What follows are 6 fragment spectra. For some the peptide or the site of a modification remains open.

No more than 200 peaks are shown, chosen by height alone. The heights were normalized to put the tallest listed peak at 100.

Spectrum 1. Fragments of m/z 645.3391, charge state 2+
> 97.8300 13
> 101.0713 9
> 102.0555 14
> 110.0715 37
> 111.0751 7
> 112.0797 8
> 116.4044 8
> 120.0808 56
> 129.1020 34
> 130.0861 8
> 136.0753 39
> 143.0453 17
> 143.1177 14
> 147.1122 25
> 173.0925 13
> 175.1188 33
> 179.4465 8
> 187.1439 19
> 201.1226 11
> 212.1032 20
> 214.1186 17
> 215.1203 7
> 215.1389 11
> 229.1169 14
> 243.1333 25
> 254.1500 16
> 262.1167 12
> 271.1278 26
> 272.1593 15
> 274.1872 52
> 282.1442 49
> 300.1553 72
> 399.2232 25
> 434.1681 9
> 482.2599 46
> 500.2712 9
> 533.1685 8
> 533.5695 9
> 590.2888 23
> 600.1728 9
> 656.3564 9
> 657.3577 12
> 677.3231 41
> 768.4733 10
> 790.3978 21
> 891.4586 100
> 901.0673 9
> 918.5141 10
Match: [+27.9949]-ISAVTLSGSGDVR
Conf.: fair, 80%
Other contenders: IS[+27.9949]AVTLSGSGDVR (speculative, 10%)
Too few site-determining ions to place the modification firmly.
Protein: Putative auto-transporter adhesin, head GIN domain (SAMN05444388_115106, A0A1M5V383)
Residues: 110-122
Neutral mass: 1288.664 Da
Interpreted peaks under the best match:
| m/z | ion |
|---|---|
| 175.1188 | y1 |
| 187.1439 | internal TL-CO |
| 201.1226 | a2 |
| 215.1389 | internal TL |
| 229.1169 | b2 |
| 272.1593 | a3 |
| 274.1872 | y2 |
| 282.1442 | b3-H2O |
| 300.1553 | b3 |
| 399.2232 | b4 |
| 482.2599 | b5-H2O |
| 500.2712 | b5 |
| 590.2888 | y6 |
| 677.3231 | y7 |
| 790.3978 | y8 |
| 891.4586 | y9 |

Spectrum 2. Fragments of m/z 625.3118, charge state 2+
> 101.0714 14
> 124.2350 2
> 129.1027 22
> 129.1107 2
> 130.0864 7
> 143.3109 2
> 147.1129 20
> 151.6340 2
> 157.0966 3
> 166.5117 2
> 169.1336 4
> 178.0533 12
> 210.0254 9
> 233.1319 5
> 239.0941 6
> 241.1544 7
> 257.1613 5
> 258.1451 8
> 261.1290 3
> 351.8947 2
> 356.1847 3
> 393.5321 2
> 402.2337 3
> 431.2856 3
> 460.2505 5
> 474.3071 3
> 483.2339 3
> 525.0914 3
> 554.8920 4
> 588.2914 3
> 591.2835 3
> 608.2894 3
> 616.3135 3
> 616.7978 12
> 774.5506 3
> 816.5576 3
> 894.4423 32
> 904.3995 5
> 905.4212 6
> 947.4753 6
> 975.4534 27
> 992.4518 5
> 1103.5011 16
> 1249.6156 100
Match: [+27.9949]-IVDYRDNAQK
Conf.: good, 85%
Other contenders: none close
Calculated mass: 1248.6099 Da
Share of listed intensity explained: 72%
Neutral mass: 1248.609 Da
Residues the ladder does not order: I1-V2, Y4-D6, N7-A8
Interpreted peaks:
| m/z | ion |
|---|---|
| 101.0714 | imm. Q |
| 129.1027 | y1-H2O |
| 130.0864 | y1-NH3 |
| 147.1129 | y1 |
| 241.1544 | b2 |
| 257.1613 | y2-H2O |
| 258.1451 | y2-NH3 |
| 356.1847 | b3 |
| 460.2505 | y4 |
| 616.7978 | parent-NH3 2+ |
| 894.4423 | y7 |
| 975.4534 | b8 |
| 992.4518 | y8-NH3 |
| 1103.5011 | b9 |
| 1249.6156 | parent |

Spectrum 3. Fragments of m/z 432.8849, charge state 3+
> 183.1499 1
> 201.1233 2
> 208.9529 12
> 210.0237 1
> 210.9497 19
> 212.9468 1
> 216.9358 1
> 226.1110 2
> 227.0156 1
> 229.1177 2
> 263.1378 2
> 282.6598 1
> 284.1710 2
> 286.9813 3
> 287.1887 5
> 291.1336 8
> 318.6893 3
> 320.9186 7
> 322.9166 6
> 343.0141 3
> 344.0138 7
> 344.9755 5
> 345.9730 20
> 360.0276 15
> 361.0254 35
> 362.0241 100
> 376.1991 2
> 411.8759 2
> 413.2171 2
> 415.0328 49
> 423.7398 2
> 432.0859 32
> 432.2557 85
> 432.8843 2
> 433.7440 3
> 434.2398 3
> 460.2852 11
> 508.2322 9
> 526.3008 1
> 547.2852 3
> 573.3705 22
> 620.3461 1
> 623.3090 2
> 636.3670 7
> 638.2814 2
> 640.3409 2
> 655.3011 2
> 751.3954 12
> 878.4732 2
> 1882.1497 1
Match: RFM[+15.9949]GFNIEHK isolated at M+2
Conf.: good, 90%
Other contenders: none close
Calculated mass: 1293.6288 Da
Share of listed intensity explained: 5%
Protein: Protein involved in gliding motility SprA (SAMN05444388_101261, A0A1M5G5I4)
Residues: 756-765
Neutral mass: 1295.633 Da (M+2 peak)
Residues the ladder does not order: R1-M3, H9-K10
Interpreted peaks:
| m/z | ion |
|---|---|
| 226.1110 | b3 2+ |
| 284.1710 | y2 |
| 413.2171 | y3 |
| 508.2322 | b4 |
| 526.3008 | y4 |
| 623.3090 | y5-NH3 |
| 638.2814 | b5-NH3 |
| 640.3409 | y5 |
| 655.3011 | b5 |

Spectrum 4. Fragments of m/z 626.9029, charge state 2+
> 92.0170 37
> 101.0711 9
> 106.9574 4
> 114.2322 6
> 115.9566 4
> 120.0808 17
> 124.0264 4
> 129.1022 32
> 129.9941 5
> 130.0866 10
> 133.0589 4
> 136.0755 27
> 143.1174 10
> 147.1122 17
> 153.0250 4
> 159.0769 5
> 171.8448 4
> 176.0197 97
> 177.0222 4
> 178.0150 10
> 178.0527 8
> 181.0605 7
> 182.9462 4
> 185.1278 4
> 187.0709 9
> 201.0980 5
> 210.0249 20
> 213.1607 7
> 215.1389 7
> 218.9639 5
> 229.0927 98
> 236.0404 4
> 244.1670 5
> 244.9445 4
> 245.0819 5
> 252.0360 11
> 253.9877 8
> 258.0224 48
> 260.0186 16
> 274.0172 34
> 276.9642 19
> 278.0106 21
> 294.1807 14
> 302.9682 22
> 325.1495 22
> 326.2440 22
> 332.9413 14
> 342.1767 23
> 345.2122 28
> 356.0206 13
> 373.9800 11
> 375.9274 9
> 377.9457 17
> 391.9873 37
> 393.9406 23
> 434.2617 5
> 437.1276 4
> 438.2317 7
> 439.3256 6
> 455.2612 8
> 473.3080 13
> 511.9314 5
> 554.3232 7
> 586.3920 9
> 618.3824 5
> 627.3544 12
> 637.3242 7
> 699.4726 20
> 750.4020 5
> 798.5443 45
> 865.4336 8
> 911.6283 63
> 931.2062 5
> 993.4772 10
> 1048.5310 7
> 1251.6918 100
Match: [+57.0215]-NGIIVIIKPTK
Conf.: speculative, 25%
Other contenders: none close
Neutral mass: 1251.791 Da
Interpreted peaks:
| m/z | ion |
|---|---|
| 129.1022 | y1-H2O |
| 130.0866 | y1-NH3 |
| 147.1122 | y1 |
| 201.0980 | a2 |
| 229.0927 | b2 |
| 325.1495 | b3-NH3 |
| 326.2440 | internal IIV |
| 342.1767 | b3 |
| 345.2122 | y3 |
| 438.2317 | b4-NH3 |
| 439.3256 | internal IIVI |
| 455.2612 | b4 |
| 473.3080 | y4 |
| 554.3232 | b5 |
| 586.3920 | y5 |
| 618.3824 | parent-NH3 2+ |
| 699.4726 | y6 |
| 798.5443 | y7 |
| 911.6283 | y8 |

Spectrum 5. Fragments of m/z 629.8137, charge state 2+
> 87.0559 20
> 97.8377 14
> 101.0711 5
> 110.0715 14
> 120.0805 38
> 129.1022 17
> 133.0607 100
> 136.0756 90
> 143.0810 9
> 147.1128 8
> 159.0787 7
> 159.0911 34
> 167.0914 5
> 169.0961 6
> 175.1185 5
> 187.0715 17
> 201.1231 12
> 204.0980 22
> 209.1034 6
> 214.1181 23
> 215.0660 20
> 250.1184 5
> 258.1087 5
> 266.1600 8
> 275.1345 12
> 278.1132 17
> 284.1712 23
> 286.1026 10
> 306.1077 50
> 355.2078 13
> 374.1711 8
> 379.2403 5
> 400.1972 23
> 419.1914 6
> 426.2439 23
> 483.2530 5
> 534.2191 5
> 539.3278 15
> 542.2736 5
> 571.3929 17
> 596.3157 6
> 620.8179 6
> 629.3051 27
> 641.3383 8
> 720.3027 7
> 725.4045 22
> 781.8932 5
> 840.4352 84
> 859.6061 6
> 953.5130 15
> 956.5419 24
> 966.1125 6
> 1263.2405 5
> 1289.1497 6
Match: [+27.9949]-NYIDWLAAHK
Conf.: good, 85%
Other contenders: none close
Calculated mass: 1257.6142 Da
Share of listed intensity explained: 51%
Neutral mass: 1257.613 Da
Residues the ladder does not order: N1-Y2
Interpreted peaks:
| m/z | ion |
|---|---|
| 87.0559 | imm. N |
| 110.0715 | imm. H |
| 129.1022 | y1-H2O |
| 136.0756 | imm. Y |
| 143.0810 | internal AA |
| 147.1128 | y1 |
| 159.0911 | imm. W |
| 209.1034 | internal AH |
| 266.1600 | y2-H2O |
| 278.1132 | a2 |
| 284.1712 | y2 |
| 306.1077 | b2 |
| 355.2078 | y3 |
| 419.1914 | b3 |
| 426.2439 | y4 |
| 534.2191 | b4 |
| 539.3278 | y5 |
| 720.3027 | b5 |
| 725.4045 | y6 |
| 840.4352 | y7 |
| 953.5130 | y8 |

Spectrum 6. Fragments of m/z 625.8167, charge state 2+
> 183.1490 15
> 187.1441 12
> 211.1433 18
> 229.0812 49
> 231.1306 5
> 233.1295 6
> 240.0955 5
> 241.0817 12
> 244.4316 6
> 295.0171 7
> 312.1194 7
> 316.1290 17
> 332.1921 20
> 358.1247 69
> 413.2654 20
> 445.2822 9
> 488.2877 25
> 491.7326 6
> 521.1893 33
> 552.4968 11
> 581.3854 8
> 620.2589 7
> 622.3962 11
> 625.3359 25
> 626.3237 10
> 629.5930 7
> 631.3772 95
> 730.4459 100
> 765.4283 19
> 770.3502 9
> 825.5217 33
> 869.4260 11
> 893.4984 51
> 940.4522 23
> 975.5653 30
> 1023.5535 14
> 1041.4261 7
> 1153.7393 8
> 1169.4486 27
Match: [+27.9949]-AEEYVSVLGQK
Conf.: good, 85%
Other contenders: none close
Calculated mass: 1249.6190 Da
Share of listed intensity explained: 51%
Protein: DUF541 domain-containing protein (SAMN05444388_11433, A0A1M6XYU0)
Residues: 163-173
Neutral mass: 1249.619 Da
Residues the ladder does not order: A1-E2, S6-V7, G9-K11
Interpreted peaks:
| m/z | ion |
|---|---|
| 229.0812 | b2 |
| 332.1921 | y3 |
| 358.1247 | b3 |
| 445.2822 | y4 |
| 521.1893 | b4 |
| 620.2589 | b5 |
| 631.3772 | y6 |
| 730.4459 | y7 |
| 893.4984 | y8 |

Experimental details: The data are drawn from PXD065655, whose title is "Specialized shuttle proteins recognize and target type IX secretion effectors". The sample originates from Flavobacterium johnsoniae. The study asks which PorP/SprF-like shuttle proteins recognize Type B C-terminal domains (CTDs) of type IX secretion substrates in Flavobacterium johnsoniae. Strains producing sfGFP fused to various CTDs, or periplasmic sfGFP as a control, were cross-linked and anti-GFP pull-downs were analysed by label-free quantitative proteomics, with three biological replicates each injected three times. Cells cross-linked with DSSO, lysed in DDM, anti-GFP agarose pull-down, short SDS-PAGE stacking, in-gel trypsin digest; nanoLC C18 50 cm, Q Exactive Plus, data-dependent top-10 HCD, label-free quantification. The digest was prepared with trypsin. Instrument = Q Exactive Plus. These are deconvoluted peaks, so an ion of higher charge, the precursor included, can appear at its 1+ m/z.